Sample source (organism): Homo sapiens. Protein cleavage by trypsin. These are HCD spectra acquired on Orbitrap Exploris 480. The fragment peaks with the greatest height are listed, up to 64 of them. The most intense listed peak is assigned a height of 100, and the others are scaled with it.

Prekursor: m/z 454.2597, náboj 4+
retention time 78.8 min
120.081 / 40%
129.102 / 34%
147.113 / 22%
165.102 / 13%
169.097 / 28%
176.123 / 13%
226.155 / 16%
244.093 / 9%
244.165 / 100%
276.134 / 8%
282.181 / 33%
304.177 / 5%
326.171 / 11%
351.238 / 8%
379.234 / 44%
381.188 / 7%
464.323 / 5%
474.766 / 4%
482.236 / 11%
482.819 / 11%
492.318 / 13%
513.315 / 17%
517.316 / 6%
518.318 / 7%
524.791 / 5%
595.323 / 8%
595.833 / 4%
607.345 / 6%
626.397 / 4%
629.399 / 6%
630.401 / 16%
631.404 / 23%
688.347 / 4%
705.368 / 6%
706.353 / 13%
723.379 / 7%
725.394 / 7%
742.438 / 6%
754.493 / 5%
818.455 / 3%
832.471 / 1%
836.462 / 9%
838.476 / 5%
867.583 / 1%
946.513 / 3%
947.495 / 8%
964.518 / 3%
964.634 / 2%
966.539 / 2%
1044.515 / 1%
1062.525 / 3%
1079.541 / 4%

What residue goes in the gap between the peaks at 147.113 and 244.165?
The peaks are 97.052 apart, matching proline (P) with residue mass 97.053.

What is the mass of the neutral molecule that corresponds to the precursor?
First m/z − 1.00728, then × 4: 1813.010 Da.

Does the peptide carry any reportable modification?
No modification to report.

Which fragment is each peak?
129.102 (y1-H2O), 147.113 (y1), 169.097 (b2), 226.155 (y2-H2O), 244.093 (int(DQ)), 244.165 (y2), 282.181 (b3), 326.171 (int(PLD)), 351.238 (a4), 379.234 (b4), 381.188 (int(HKD)), 464.323 (a5), 474.766 (y8-H2O²⁺), 482.236 (int(THKD)), 492.318 (b5), 595.833 (y10-NH3²⁺), 607.345 (b6), 725.394 (y6), 838.476 (y7), 966.539 (y8)

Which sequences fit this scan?
PALPLDQLQITHKDPK (confidence 99%)